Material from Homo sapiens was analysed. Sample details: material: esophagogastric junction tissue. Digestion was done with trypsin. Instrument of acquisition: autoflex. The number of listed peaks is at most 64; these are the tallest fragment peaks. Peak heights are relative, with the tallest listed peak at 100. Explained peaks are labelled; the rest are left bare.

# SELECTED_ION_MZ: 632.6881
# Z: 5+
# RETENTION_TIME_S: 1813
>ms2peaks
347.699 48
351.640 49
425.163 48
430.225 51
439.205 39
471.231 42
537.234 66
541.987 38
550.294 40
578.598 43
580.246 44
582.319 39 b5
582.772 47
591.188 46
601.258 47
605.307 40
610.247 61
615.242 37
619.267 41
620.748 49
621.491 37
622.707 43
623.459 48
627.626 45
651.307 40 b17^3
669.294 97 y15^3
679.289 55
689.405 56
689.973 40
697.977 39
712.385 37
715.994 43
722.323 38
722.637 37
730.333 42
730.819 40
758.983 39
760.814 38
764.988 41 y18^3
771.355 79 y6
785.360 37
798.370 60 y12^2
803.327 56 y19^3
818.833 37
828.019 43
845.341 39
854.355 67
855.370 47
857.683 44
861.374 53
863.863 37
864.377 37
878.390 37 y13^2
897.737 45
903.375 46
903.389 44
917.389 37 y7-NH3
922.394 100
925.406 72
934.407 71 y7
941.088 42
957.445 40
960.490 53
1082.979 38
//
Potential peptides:
1. IEPLEVADEGTYSC[Carbamidomethyl]HLHHHYC[Carbamidomethyl]GLHER - fairly high
PTMs: carbamidomethylation on C14 and carbamidomethylation on C21 | Share of listed intensity explained: 18% | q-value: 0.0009